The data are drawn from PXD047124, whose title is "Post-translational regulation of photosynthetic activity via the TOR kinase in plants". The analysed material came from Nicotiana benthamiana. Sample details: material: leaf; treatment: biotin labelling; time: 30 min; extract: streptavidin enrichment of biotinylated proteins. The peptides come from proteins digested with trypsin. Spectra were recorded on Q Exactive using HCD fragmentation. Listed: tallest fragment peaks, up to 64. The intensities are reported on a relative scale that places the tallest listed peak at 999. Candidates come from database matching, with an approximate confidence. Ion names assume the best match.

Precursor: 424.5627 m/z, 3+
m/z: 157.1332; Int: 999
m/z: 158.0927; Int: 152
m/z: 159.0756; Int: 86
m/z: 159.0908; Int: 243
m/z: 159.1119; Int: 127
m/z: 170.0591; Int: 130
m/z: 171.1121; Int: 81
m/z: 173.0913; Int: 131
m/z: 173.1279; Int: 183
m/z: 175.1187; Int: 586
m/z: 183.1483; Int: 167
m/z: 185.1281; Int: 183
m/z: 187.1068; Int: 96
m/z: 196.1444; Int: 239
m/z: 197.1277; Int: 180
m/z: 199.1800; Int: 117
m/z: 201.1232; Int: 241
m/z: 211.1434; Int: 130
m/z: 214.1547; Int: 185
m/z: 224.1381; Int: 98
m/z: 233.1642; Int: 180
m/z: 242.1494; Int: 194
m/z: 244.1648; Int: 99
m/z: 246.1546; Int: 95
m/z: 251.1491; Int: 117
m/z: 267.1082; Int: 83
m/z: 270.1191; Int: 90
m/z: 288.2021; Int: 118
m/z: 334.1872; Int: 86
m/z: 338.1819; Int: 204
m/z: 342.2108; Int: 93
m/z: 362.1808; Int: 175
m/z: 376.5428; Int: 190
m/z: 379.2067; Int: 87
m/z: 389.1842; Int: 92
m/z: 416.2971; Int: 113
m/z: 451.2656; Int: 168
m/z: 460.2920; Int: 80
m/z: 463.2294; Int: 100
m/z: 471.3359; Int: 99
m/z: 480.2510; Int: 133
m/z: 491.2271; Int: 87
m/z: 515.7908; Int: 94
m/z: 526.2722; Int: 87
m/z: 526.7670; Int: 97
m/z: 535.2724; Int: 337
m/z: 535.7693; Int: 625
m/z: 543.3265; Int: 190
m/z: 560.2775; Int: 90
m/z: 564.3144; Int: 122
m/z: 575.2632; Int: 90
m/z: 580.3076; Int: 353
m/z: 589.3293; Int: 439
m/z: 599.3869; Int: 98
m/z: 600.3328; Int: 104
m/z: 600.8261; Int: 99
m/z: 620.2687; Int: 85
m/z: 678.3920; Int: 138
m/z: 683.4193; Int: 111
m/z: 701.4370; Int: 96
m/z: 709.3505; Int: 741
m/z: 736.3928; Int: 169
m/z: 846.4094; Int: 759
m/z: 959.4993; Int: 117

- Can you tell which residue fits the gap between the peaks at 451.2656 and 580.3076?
  The residue mass of glutamate (E) is 129.0426, which matches the gap of 129.0420.

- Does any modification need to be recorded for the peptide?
  No, none.

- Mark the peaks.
  157.13  a2
158.09  y1-NH3
175.12  y1
185.13  b2
214.15  int. LQ-CO
242.15  int. LQ
251.15  int. IH
267.11  int. HE
338.18  y2
379.21  int. QIH
451.27  y3
480.25  y7++
535.27  y8-H2O++
535.77  y8-NH3++
580.31  y4
600.83  y9++
709.35  y5
846.41  y6
959.50  y7

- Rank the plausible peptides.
  ALQIHEEIYR
ID confidence: almost certain, 99%

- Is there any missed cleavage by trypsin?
  Zero.

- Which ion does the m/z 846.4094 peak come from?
  The peak at m/z 846.4094 belongs to y6, i.e. the last 6 residues (HEEIYR), charge 1+.